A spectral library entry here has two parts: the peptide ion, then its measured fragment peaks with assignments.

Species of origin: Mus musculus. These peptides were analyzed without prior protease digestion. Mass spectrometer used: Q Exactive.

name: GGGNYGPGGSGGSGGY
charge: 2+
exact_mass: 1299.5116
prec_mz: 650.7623
peakList:
  - {mz: 115.05, intensity: 0.09, ion: "b2"}
  - {mz: 136.08, intensity: 0.83, ion: "Y immonium"}
  - {mz: 165.05, intensity: 0.33}
  - {mz: 172.07, intensity: 0.25, ion: "b3"}
  - {mz: 182.08, intensity: 1.00, ion: "y1"}
  - {mz: 193.10, intensity: 0.21}
  - {mz: 229.09, intensity: 0.24, ion: "int. GGN"}
  - {mz: 239.10, intensity: 0.44, ion: "y2"}
  - {mz: 249.16, intensity: 0.12}
  - {mz: 253.09, intensity: 0.10}
  - {mz: 286.11, intensity: 0.18, ion: "b4"}
  - {mz: 296.12, intensity: 0.16, ion: "y3"}
  - {mz: 311.15, intensity: 0.11}
  - {mz: 355.07, intensity: 0.09}
  - {mz: 356.19, intensity: 0.10}
  - {mz: 359.03, intensity: 0.43}
  - {mz: 359.13, intensity: 0.10}
  - {mz: 387.13, intensity: 0.20}
  - {mz: 404.16, intensity: 0.36}
  - {mz: 421.18, intensity: 0.11, ion: "a5"}
  - {mz: 427.19, intensity: 0.42}
  - {mz: 429.09, intensity: 0.13}
  - {mz: 432.15, intensity: 0.21, ion: "b5-NH3"}
  - {mz: 449.18, intensity: 0.21, ion: "b5"}
  - {mz: 461.18, intensity: 0.18}
  - {mz: 471.16, intensity: 0.13}
  - {mz: 481.18, intensity: 0.18}
  - {mz: 489.17, intensity: 0.20, ion: "b6-NH3"}
  - {mz: 497.20, intensity: 0.10, ion: "y6"}
  - {mz: 521.21, intensity: 0.10}
  - {mz: 539.22, intensity: 0.16}
  - {mz: 572.26, intensity: 0.11}
  - {mz: 596.24, intensity: 0.11}
  - {mz: 614.25, intensity: 0.11}
  - {mz: 641.26, intensity: 0.10, ion: "y8"}
  - {mz: 693.26, intensity: 0.11}
  - {mz: 759.31, intensity: 0.09}
  - {mz: 795.33, intensity: 0.63, ion: "y10"}
  - {mz: 852.34, intensity: 0.47, ion: "y11"}
  - {mz: 1299.56, intensity: 0.44}
Conf.: 0.99